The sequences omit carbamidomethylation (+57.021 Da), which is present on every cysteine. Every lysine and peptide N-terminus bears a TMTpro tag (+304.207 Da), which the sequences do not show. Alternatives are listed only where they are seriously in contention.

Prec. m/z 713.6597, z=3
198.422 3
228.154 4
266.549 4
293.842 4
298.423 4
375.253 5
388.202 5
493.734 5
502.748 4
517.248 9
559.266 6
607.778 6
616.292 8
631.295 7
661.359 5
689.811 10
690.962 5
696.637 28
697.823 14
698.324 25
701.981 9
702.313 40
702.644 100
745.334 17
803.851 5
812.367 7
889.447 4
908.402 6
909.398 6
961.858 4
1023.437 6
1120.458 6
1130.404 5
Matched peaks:
ion	m/z
y4	517.248
y5	631.295
y6	745.334
y7	908.402
b3	661.359
b5	889.447
y7 isotope	909.398
Suggested sequence: QNNNNNNNYNNNNNR
Match confidence: 90%
Modifications: only the fixed ones; Elemental formula: C76[13C]7H128N32[15N]2O33; Monoisotopic mass: 2137.9559 Da; Backbone bonds with an ion: 6 of 14

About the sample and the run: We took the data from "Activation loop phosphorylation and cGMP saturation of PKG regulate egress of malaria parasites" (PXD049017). The material is from Plasmodium falciparum 3D7. Sample conditions: strain: 3D7; material: schizonts; treatment: compound 2 for 2 h then washout for 15 min; extract: phosphopeptides (SMOAC TiO2 and Fe-NTA), high pH reversed-phase fraction; tmt mix: PKG-GFP control, pkg T695A and pkg T695E lines (rapamycin treated), 3 biological x 2 technical replicates; fraction: 4. Proteins were proteolysed with trypsin. Run on Orbitrap Eclipse, fragmented with CID.